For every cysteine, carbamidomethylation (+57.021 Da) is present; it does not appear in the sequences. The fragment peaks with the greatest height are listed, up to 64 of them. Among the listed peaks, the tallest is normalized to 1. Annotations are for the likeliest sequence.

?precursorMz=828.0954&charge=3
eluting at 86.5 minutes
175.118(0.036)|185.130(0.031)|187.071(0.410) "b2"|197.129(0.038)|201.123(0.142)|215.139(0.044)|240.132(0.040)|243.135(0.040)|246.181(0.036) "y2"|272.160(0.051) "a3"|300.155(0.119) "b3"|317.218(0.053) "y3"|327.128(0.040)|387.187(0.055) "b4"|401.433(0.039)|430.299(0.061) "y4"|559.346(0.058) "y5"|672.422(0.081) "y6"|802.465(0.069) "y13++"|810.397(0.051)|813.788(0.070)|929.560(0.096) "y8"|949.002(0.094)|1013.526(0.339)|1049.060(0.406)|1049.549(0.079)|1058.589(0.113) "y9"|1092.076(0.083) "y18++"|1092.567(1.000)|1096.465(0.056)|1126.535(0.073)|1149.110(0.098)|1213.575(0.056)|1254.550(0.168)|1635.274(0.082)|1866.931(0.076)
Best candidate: GEISAEEYERFIEKEIELAVK - high
Modifications: none | Molecular formula: C111H176N26O38 | Precursor mass error: +0.2 ppm | Backbone bonds with an ion: 11 of 20 | Source protein: 5-methyltetrahydropteroyltriglutamate--homocysteine S-methyltransferase (SMACR_05345, A0A8S8ZWH3) | Residues: 460-480 | Measured neutral mass: 2481.264 Da | Order not fixed by the main ion series: G1-E2, A5-Y8, E9-I12, K14-E15, V20-K21

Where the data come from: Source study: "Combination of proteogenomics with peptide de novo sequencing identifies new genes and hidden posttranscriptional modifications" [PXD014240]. Material from Sordaria macrospora was analysed. Sample details: strain: R19027 (wild type); genotype: wild type; genome: PRJNA391581; material: mycelium; time: 7 days; medium: BMM liquid medium; method: trypsin digestion, pH 8. Protein cleavage by trypsin.